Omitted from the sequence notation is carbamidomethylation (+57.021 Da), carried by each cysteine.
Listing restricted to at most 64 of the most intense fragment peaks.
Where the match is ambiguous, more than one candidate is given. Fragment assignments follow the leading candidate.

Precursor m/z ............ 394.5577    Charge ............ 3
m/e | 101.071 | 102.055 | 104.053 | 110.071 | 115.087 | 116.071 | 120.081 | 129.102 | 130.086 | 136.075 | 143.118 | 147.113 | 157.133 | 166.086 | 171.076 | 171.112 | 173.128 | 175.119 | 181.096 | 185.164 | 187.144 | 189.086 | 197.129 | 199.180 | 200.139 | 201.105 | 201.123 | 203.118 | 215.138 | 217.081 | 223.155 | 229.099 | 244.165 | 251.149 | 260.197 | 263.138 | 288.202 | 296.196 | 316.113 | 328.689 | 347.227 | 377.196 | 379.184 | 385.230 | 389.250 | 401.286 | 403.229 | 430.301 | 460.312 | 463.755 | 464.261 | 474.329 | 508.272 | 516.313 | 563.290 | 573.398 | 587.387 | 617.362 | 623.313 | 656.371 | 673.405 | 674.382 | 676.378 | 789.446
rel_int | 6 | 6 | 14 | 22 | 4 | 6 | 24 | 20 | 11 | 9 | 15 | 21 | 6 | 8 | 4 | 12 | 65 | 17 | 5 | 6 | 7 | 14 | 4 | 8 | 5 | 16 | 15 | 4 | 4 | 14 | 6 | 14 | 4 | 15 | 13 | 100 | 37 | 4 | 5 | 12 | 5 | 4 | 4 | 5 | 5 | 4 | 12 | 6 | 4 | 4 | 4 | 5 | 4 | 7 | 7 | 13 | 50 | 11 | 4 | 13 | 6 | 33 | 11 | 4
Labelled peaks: imm(E) 102.055; imm(H) 110.071; y1-H2O 129.102; y1-NH3 130.086; y1 147.113; a2 223.155; b2 251.149; y2 260.197; DEA internal 316.113; b4-H2O 377.196; y7-H2O^2 385.230; y4 430.301; b6 623.313
Leading candidate: HLSGLDEAVIK
Confidence in the match: strong
Mods: none
Elemental formula: C52H88N14O17
Observed mass: 1180.651 Da
Residues the ladder does not order: H1-L2, S3-D6, A8-V9

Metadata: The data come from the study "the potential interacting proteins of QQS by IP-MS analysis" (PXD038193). Sample species: Arabidopsis thaliana. Experimental condition: material: anthers; time: flower stage 12-15; genotype: wild type; extract: anti-FLAG immunoprecipitation. Peptides were produced with trypsin as the protease. Instrument used: LTQ. Fragmentation used: HCD.